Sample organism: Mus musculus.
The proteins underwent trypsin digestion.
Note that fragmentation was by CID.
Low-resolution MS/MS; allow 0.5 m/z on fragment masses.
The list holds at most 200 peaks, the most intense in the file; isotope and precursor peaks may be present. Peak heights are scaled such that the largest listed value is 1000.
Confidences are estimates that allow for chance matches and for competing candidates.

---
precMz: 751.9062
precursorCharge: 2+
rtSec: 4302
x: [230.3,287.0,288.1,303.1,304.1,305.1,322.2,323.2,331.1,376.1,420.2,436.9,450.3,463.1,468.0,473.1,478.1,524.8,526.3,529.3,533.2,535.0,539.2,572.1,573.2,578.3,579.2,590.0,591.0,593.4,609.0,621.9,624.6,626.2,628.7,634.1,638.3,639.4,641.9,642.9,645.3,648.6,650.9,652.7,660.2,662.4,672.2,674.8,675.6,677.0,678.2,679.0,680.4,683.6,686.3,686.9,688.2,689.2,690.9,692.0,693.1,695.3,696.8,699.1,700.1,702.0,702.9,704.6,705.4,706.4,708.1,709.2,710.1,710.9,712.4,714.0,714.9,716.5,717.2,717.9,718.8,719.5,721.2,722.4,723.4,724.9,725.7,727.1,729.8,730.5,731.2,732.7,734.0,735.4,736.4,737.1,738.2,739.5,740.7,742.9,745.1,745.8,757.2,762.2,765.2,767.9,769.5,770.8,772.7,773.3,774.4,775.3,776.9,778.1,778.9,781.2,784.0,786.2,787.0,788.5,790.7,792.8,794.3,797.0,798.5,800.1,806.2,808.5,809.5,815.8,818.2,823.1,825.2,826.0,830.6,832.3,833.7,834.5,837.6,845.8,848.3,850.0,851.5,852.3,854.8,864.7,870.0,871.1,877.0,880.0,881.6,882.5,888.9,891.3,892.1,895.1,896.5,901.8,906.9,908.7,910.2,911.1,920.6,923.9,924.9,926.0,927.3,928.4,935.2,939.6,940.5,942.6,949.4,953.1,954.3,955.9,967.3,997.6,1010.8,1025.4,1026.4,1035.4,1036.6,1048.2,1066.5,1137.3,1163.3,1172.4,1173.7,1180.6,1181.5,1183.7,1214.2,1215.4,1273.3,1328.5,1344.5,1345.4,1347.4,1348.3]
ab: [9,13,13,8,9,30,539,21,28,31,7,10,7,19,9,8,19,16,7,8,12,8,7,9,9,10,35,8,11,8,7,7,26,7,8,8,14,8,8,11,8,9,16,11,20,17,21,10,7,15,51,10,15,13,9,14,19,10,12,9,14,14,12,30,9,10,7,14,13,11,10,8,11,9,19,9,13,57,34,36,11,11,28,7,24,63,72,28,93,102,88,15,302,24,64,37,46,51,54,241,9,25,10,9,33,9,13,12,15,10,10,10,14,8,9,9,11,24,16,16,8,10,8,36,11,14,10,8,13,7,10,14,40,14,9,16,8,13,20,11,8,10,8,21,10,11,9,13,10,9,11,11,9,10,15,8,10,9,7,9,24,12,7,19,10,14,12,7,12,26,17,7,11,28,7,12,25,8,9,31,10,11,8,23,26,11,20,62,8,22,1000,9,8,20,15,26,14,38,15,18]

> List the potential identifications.
[TMT6plex]-TFTVSSTLDFR (99%)

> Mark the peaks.
322.2: y2; 738.2: y6; 825.2: y7; 1025.4: y9; 1172.4: y10; 331.1: b1; 579.2: b3; 678.2: b4; 765.2: b5; 852.3: b6; 1066.5: b8; 1181.5: b9; 1328.5: b10; 305.1: y2-NH3; 721.2: y6-NH3; 742.9: p-H2O++; 679.0: b4 isotope; 826.0: y7 isotope; 1026.4: y9 isotope

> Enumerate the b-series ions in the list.
b1, b3, b4, b5, b6, b8, b9 and b10.

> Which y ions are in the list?
y2, y6, y7, y9 and y10.

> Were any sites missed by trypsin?
Zero.

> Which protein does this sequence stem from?
Cell adhesion molecule 2 (Cadm2, Q8BLQ9), residues 181 to 191.